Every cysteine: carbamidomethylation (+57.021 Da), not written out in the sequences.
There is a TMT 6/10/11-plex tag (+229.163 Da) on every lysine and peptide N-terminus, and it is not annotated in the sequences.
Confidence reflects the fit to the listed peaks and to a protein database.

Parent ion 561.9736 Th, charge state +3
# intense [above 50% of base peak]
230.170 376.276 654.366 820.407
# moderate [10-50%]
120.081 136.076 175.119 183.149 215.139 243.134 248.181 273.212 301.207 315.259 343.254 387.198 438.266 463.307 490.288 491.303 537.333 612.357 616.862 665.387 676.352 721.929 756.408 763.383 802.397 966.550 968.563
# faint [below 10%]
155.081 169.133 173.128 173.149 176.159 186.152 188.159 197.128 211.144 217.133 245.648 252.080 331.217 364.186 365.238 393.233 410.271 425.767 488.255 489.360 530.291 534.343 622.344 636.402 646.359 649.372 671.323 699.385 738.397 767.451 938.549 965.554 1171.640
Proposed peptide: IM[Oxidation]ADSGPIYDK
Estimated confidence: near certain, 99%
Could also be: none in contention
Mods: oxidation on M2 | Monoisotopic mass: 1682.8955 Da | Intensity explained: 50% | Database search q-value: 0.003 | From protein: Thrombospondin-1 (THBS1, P07996) | Position in protein: 1131-1141 | Taxon: Homo sapiens | Measured neutral mass: 1682.899 Da
Annotated peaks: imm Y (136.08), whole tag (230.17), a(1) (315.26), b(1) (343.25), y(1) (376.28), b(2) (490.29), y(2) (491.30), b(4)-CH4SO (612.36), y(3) (654.37), b(4) (676.35), b(5)-CH4SO (699.39), b(6)-CH4SO (756.41), b(5) (763.38), y(4) (767.45), b(6)-H2O (802.40), b(6) (820.41), b(8)-CH4SO (966.55)

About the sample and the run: The sample comes from Homo sapiens. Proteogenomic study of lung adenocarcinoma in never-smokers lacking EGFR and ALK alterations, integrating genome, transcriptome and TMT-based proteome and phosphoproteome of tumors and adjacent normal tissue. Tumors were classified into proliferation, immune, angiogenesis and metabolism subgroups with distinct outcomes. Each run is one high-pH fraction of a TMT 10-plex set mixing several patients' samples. Sample details: material: lung tissue; clinical group: never-smoker lung adenocarcinoma without EGFR or ALK alteration; extract: tryptic peptides, high-pH reversed-phase fraction, global proteome; fraction: 10. Digested with trypsin. Setup: Q Exactive, HCD.